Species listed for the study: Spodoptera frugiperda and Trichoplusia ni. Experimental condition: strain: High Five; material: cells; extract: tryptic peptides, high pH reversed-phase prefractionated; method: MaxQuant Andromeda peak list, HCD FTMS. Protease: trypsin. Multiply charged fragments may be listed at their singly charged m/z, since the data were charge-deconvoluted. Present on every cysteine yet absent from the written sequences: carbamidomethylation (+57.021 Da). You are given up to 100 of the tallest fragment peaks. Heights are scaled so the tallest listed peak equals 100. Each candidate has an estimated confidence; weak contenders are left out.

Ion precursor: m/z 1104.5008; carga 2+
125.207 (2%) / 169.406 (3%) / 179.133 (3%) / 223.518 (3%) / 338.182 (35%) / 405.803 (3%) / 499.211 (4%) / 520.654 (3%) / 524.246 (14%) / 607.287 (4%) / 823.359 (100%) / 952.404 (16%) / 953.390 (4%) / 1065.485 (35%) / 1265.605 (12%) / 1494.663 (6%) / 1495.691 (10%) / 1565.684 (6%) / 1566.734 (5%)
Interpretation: EIDSPTANDSILEPSDADYR
Chance of being right: 90%
Modified residues: none | Calculated mass: 2206.9866 Da | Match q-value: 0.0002 | Organism: Trichoplusia ni | Neutral mass: 2206.987 Da
Peak annotations: 823.359 = y7 | 338.182 = y2 | 1065.485 = y9 | 952.404 = y8 | 524.246 = y4 | 1265.605 = y11 | 1494.663 = y13 | 1565.684 = y14 | 499.211 = internal-PTAND